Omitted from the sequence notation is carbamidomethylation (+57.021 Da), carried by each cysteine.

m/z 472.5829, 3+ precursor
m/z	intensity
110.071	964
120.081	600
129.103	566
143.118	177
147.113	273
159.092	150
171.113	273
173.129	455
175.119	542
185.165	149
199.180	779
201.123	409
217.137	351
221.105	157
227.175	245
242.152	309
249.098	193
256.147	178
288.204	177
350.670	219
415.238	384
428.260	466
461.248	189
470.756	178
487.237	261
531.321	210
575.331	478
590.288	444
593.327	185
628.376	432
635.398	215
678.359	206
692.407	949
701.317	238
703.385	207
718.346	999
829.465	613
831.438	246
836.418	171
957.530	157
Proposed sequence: MLVVHDGFEGLAK (fairly confident, 90%)
Theoretical neutral mass: 1414.7279 Da
Precursor error: -0.7 ppm
Matched intensity: 29%
Bonds covered: 3 of 12
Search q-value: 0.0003
Organism: Bos taurus
Order not fixed by the main ion series: M1-V4, D6-A12
Annotation:
H immonium: 110.071
F immonium: 120.081
y1-H2O: 129.103
y1: 147.113
y2-NH3: 201.123
a2: 217.137
internal GLA: 242.152
y9++: 487.237
y7-H2O: 703.385
y8: 836.418

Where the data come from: This sample is of Bos taurus origin. Sample details: strain: Holstein; material: rumen epithelium. The peptides result from digestion with trypsin. These are HCD spectra acquired on Q Exactive HF.